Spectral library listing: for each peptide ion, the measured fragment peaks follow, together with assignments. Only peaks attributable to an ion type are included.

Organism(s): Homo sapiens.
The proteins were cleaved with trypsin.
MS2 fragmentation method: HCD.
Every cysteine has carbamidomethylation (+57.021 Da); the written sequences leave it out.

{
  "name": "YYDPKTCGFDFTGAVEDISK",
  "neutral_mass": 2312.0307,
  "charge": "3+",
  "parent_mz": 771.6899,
  "m_z": [120.082, 129.103, 130.087, 136.077, 147.114, 159.077, 226.156, 230.116, 234.146, 299.141, 327.136, 344.147, 347.229, 442.164, 462.256, 591.302, 690.370, 761.409, 818.431, 919.477, 927.448, 936.451, 1247.503, 1248.502],
  "I": [50, 18, 5, 100, 12, 5, 13, 5, 18, 73, 15, 5, 11, 19, 10, 17, 18, 10, 45, 24, 8, 15, 6, 7],
  "assignment": ["imm. F", "y1-H2O", "y1-NH3", "imm. Y", "y1", "internal-TG", "internal-PK", "internal-TGA", "y2", "a2", "b2", "internal-VED", "y3", "b3", "y4", "y5", "y6", "y7", "y8", "y9", "y17-H2O^2", "y17^2", "b10", "b10+i"]
}
Posterior probability: 99%

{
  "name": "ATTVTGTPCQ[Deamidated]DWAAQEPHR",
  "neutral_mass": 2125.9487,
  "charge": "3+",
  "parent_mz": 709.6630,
  "m_z": [101.072, 110.072, 133.044, 145.098, 155.082, 159.078, 159.093, 173.094, 173.130, 175.120, 201.124, 256.131, 355.200, 387.138, 409.234, 502.161, 538.279, 666.336, 737.374, 748.327, 798.851, 808.412, 869.381, 877.888, 994.489, 1109.517],
  "I": [17, 25, 13, 18, 25, 13, 51, 34, 72, 47, 44, 91, 25, 18, 100, 38, 30, 34, 76, 90, 13, 73, 22, 20, 41, 26],
  "assignment": ["imm. Q", "imm. H", "imm. C(cam)", "a2", "b2-H2O", "internal-TG", "imm. W", "b2", "internal-TV-CO", "y1", "internal-TV", "b3-H2O", "b4-H2O", "internal-PCQ[Deamidated]", "y3", "internal-PCQ[Deamidated]D", "y4", "y5", "y6", "y12^2", "y13^2", "y7", "y15-NH3^2", "y15^2", "y8", "y9"]
}
Posterior probability: 99%

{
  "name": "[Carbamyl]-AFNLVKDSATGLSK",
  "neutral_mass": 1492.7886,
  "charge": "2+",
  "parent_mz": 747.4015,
  "m_z": [115.051, 120.081, 129.103, 130.087, 147.113, 200.139, 216.134, 228.134, 234.145, 262.119, 347.231, 359.135, 375.202, 376.162, 404.250, 453.748, 461.250, 489.245, 505.298, 576.335, 616.843, 663.368, 690.381, 760.378, 778.395, 906.490, 1005.559, 1118.641],
  "I": [11, 94, 65, 21, 34, 14, 16, 10, 65, 100, 8, 9, 11, 81, 22, 7, 8, 36, 16, 7, 8, 21, 8, 8, 42, 59, 37, 11],
  "assignment": ["b1", "imm. F", "y1-H2O", "y1-NH3", "y1", "internal-NL-CO", "y2-H2O", "internal-NL", "y2", "b2", "y3", "b3-NH3", "internal-FNL", "b3", "y4", "y9^2", "a4", "b4", "y5", "y6", "y12^2", "y7", "y13^2", "y8-H2O", "y8", "y9", "y10", "y11"]
}
Posterior probability: 99%

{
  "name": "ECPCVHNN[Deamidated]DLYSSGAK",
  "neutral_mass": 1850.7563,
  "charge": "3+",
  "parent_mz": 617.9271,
  "m_z": [129.103, 130.086, 133.044, 136.076, 147.113, 272.070, 275.171, 357.159, 449.237, 612.304, 725.388, 781.850, 840.413, 955.440, 1069.483, 1206.536],
  "I": [100, 34, 26, 50, 53, 30, 27, 30, 42, 33, 35, 59, 43, 42, 42, 32],
  "assignment": ["y1-H2O", "y1-NH3", "imm. C(cam)", "imm. Y", "y1", "b2-H2O", "y3", "internal-PCV", "y5", "y6", "y7", "y14^2", "y8", "y9", "y10", "y11"]
}
Posterior probability: 90%
Next best: ECPCVHN[Deamidated]NDLYSSGAK (10%)

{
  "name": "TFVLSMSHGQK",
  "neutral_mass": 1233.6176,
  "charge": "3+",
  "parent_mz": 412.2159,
  "m_z": [101.072, 110.072, 120.082, 129.103, 130.087, 147.114, 173.129, 185.166, 201.124, 213.161, 221.130, 249.124, 332.195, 344.167, 387.683, 444.226, 469.255, 556.287, 687.327, 774.359, 887.444],
  "I": [10, 9, 40, 13, 9, 13, 7, 33, 6, 9, 100, 18, 9, 4, 10, 10, 7, 12, 8, 39, 10],
  "assignment": ["imm. Q", "imm. H", "imm. F", "y1-H2O", "y1-NH3", "y1", "internal-LS-CO", "internal-VL-CO", "internal-LS", "internal-VL", "a2", "b2", "y3", "y6^2", "y7^2", "y8^2", "y4", "y5", "y6", "y7", "y8"]
}
Posterior probability: 99%

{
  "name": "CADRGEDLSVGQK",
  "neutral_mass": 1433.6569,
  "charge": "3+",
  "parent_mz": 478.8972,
  "m_z": [102.056, 129.103, 130.087, 133.044, 147.114, 201.125, 204.081, 258.146, 332.195, 402.653, 431.265, 518.297, 602.305, 637.824, 787.273, 804.298],
  "I": [35, 100, 52, 57, 74, 19, 37, 20, 68, 33, 39, 74, 38, 39, 32, 72],
  "assignment": ["imm. E", "y1-H2O", "y1-NH3", "a1", "y1", "internal-LS", "a2", "y2-NH3", "y3", "b7^2", "y4", "y5", "y11^2", "y12^2", "b7-NH3", "b7"]
}
Posterior probability: 99%